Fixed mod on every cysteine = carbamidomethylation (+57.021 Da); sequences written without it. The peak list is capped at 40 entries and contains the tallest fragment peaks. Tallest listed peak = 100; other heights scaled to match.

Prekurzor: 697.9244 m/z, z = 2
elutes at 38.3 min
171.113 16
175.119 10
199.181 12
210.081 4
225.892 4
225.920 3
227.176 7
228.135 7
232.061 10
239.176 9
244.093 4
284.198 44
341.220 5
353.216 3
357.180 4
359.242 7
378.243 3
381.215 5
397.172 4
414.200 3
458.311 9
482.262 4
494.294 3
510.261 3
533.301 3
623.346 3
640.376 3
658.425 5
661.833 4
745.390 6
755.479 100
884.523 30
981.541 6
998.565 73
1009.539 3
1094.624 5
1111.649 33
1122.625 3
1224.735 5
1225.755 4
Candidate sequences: {"GIILNEPTVVAIR": "confident"}
Modified residues: none | Elemental formula: C63H111N17O18 | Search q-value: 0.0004 | Stretches of unproven order: G1-I2, T8-V9, A11-I12
Peak labels:
* 175.119 = y(1)
* 359.242 = y(3)
* 458.311 = y(4)
* 658.425 = y(6)
* 755.479 = y(7)
* 378.243 = y(7)++
* 884.523 = y(8)
* 998.565 = y(9)
* 1111.649 = y(10)
* 1224.735 = y(11)
* 171.113 = b(2)
* 284.198 = b(3)
* 981.541 = y(9)-NH3
* 1094.624 = y(10)-NH3
* 494.294 = b(5)-NH3
* 623.346 = b(6)-NH3
* 199.181 = internal-II-CO
* 227.176 = internal-II
* 228.135 = internal-LN
* 244.093 = internal-NE
* 341.220 = internal-ILN
* 357.180 = internal-LNE

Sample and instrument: The proteins were cleaved with trypsin. For these measurements the instrument was Q Exactive HF and fragmentation was done by HCD.